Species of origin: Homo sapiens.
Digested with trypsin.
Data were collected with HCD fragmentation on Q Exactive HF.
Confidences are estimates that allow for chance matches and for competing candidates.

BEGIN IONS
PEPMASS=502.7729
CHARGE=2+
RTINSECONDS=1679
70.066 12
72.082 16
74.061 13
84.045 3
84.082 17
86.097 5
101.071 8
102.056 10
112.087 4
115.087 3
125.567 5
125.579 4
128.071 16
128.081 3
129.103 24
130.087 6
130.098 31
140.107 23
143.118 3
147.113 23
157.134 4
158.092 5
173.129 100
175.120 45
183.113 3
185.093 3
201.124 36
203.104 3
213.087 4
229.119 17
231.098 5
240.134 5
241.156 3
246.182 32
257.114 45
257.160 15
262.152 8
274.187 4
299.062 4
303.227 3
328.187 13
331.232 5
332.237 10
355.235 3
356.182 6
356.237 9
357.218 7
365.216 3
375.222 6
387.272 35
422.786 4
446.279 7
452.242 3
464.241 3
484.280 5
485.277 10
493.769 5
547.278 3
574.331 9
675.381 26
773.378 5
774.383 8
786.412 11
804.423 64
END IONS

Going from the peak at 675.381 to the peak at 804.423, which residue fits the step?
Here the gap is 129.042, a match for glutamate (E) with its residue mass of 129.043.

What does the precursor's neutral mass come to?
Neutral mass = 2 × (m/z − 1.00728) = 1003.531 Da.

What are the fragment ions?
175.120,y1 +R
262.152,y2 +S
446.279,y3 +K(prop)
574.331,y4 +Q
675.381,y5 +T
804.423,y6 +E
201.124,b2 +TV
158.092,y1-NH3
786.412,y6-H2O
183.113,b2-H2O
74.061,a1
173.129,a2
493.769,precursor-H2O^2
203.104,int(ET-CO)
213.087,int(ET-H2O)
229.119,int(VE)
231.098,int(ET)
72.082,V immonium
84.045,E-H2O immonium
101.071,Q immonium
102.056,E immonium
112.087,R-NH3 immonium

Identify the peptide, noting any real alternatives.
TVETQK(prop)SR (confidence 0.90)